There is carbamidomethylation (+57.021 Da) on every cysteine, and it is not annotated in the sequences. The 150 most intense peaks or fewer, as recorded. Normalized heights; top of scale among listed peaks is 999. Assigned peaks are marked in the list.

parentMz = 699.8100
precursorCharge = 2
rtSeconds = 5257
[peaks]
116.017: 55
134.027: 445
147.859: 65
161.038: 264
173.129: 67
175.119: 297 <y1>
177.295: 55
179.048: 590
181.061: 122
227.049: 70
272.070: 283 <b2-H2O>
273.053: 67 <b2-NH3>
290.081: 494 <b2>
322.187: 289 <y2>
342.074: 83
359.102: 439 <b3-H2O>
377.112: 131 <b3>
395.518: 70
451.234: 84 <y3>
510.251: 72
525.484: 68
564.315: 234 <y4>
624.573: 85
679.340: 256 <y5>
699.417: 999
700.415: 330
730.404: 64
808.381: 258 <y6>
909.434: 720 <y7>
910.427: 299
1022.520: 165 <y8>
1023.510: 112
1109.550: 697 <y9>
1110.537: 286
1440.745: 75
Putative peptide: CQ[+0.9840]SLTEDLEFR
Confidence: 90%
Runners-up: nothing close
Mass error: -5.6 ppm | Bonds covered: 9 of 10 | Protein match: Lamin-B1 (LMNB1, P20700) | Neutral mass: 1397.605 Da | Stretches of unproven order: C1-Q2

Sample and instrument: Taxon: Homo sapiens. Protease used: trypsin. Acquired with HCD fragmentation.